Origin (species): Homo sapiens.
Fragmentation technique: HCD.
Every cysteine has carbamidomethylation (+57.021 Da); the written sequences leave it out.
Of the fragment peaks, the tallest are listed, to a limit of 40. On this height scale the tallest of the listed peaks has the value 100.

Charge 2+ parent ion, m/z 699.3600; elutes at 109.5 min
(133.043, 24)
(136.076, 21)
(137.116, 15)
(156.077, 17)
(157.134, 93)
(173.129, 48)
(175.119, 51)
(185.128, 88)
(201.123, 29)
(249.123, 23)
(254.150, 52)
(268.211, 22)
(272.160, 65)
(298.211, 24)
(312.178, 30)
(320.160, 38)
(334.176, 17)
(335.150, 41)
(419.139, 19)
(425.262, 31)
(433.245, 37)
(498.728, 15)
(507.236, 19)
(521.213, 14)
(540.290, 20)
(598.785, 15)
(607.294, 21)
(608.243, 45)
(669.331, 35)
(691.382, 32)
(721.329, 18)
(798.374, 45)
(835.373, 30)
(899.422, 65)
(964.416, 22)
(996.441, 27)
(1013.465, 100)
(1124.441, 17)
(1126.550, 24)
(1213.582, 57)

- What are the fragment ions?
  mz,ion
175.119,y(1)
312.178,y(2)
425.262,y(3)
540.290,y(4)
669.331,y(5)
798.374,y(6)
899.422,y(7)
1013.465,y(8)
507.236,y(8)²⁺
1126.550,y(9)
1213.582,y(10)
607.294,y(10)²⁺
185.128,b(2)
272.160,b(3)
996.441,y(8)-NH3
498.728,y(8)-NH3²⁺
598.785,y(10)-NH3²⁺
254.150,b(3)-H2O
157.134,a(2)
173.129,internal LS-CO
201.123,internal LS

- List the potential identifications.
  ALSLNTEEDIHR (very likely, 90%)

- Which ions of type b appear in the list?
  b2 and b3.

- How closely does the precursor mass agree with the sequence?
  Using the theoretical m/z of 699.3546, one obtains an error of +7.7 ppm.

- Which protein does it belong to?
  Serpin B9 (SERPINB9, P50453), residues 57 to 68.